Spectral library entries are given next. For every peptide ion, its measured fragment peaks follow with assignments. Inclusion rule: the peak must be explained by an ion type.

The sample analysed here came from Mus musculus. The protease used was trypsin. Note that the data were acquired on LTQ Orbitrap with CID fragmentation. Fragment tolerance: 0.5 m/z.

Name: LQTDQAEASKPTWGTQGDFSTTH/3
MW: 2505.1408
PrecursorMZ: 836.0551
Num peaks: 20
592.4 5 y5
657.6 4 b6
718.1 17 y13²⁺
764.6 10 y7
765.5 4 y7 isotope
782.2 28 y14²⁺
786.8 10 b7
857.6 4 b8
916.7 8 y17-H2O²⁺ or a9
925.7 23 y17²⁺
944.6 5 b9
961.2 19 y18²⁺
1025.4 11 y19²⁺
1031.7 6 b19²⁺
1050.6 9 y10
1051.6 4 y10 isotope
1072.8 9 b10
1082.9 22 y20²⁺
1124.4 21 y21-H2O²⁺
1133.3 100 y21²⁺
Confidence: 0.99